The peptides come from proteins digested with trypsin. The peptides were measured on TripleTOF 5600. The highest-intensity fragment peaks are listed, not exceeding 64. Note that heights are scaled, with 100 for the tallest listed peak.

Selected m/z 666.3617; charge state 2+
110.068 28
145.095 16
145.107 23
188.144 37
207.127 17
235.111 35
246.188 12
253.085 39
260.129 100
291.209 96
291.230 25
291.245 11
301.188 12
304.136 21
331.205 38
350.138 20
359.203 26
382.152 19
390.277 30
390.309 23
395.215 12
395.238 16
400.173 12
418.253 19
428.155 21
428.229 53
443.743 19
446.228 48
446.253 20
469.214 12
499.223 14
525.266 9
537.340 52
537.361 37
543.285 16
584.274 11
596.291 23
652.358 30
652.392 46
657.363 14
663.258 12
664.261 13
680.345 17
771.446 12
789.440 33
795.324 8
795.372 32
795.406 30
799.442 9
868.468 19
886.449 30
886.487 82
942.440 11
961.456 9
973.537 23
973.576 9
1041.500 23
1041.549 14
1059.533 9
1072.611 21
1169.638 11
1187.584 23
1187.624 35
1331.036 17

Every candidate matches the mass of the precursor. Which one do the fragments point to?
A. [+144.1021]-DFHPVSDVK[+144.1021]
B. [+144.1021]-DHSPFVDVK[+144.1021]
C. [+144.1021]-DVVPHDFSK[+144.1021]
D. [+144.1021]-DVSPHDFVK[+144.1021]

D fits best. b and y ions with a match: 4 for A, 4 for B, 4 for C and 15 for D.

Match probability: 99%
What each peak is: [(291.209, "y1"), (886.487, "y6"), (428.229, "b3-H2O"), (446.228, "b3"), (331.205, "a2"), (537.361, "y3"), (789.440, "y5"), (795.372, "b6"), (390.277, "y2"), (110.068, "imm(H)"), (359.203, "b2"), (973.537, "y7"), (1041.500, "b8"), (1072.611, "y8"), (443.743, "y6++"), (868.468, "y6-H2O"), (680.345, "b5"), (543.285, "b4"), (657.363, "precursor-H2O++"), (395.215, "y5++"), (942.440, "b7"), (525.266, "b4-H2O")]